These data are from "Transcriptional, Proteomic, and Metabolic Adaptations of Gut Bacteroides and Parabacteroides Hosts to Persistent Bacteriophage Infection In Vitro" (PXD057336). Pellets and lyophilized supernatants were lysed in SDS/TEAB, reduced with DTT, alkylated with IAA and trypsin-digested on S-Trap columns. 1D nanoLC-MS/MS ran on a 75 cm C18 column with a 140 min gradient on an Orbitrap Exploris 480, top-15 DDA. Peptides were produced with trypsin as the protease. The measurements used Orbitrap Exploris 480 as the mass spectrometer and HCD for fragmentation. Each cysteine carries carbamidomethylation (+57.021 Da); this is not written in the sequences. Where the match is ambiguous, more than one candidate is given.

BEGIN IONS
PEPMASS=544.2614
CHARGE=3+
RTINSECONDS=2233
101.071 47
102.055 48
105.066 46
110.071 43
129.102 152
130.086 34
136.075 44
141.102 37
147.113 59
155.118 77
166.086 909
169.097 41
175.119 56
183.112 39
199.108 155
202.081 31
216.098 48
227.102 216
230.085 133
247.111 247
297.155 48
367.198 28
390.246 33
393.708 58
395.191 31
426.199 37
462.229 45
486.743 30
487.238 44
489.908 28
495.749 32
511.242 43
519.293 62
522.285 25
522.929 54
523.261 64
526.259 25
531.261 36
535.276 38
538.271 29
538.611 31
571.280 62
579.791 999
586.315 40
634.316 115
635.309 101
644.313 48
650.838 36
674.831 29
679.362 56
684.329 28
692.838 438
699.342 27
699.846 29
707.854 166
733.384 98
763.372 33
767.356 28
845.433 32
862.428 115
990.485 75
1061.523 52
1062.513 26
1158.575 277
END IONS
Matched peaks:
y10++: 579.791
y12++: 692.838
y10: 1158.575
b2: 247.111
int. PE: 227.102
int. PE-CO: 199.108
y5: 634.316
y7: 862.428
y11-H2O++: 635.309
y6: 733.384
y8: 990.485
precursor-CH4SO+++ isotope: 523.261
y4: 519.293
y10-NH3++: 571.280
y1: 175.119
precursor-CH4SO+++: 522.929
y9: 1061.523
imm(E): 102.055
int. PAQ: 297.155
y11++: 644.313
imm(Q): 101.071
y12+++: 462.229
y8-NH3++: 487.238
y13+++: 511.242
int. PA: 169.097
b2-CH4SO: 183.112
int. EPAQ: 426.199
int. PA-CO: 141.102
y9++: 531.261
y3: 390.246
y8++: 495.749
int. PEPA: 395.191
y8-H2O++: 486.743
y12-NH3++: 684.329
y6++: 367.198
ID: VM(ox)PEPAQEVDEKSR, very strong, 99%
Calculated monoisotopic mass: 1629.7668 Da; Explained intensity: 63%; Precursor neutral mass: 1629.762 Da